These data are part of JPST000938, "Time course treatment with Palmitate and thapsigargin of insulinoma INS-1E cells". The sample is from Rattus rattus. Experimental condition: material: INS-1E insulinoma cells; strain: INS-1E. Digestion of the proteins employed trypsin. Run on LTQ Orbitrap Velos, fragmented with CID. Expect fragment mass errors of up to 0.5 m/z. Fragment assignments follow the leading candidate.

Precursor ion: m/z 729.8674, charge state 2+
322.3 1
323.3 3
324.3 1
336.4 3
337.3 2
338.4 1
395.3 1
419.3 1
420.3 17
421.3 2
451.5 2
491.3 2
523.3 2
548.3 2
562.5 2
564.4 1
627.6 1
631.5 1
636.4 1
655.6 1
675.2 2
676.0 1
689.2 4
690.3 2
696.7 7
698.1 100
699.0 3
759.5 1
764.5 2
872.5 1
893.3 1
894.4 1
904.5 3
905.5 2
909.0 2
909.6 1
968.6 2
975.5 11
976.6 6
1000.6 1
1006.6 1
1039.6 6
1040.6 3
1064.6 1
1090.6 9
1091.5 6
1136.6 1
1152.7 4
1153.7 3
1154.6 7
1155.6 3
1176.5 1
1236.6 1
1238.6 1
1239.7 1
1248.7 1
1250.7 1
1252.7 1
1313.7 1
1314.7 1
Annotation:
764.5,y6
968.6,y8 +GM[Oxidation]
1039.6,y9 +A
420.3,b1 +[iTRAQ8plex]-D
491.3,b2 +A
421.3,b1 13C
1040.6,y9 13C
Hits:
1. [iTRAQ8plex]-DAGM[Oxidation]QLQGYR, probability 90%
Elemental formula: C54[13C]7H99N18[15N]O20S
Error: -2.5 ppm
Explained intensity: 14%
Backbone bonds with an ion: 3 of 9
Measured neutral mass: 1457.720 Da
Residues whose order the peaks leave open: G3-M4, Q5-R10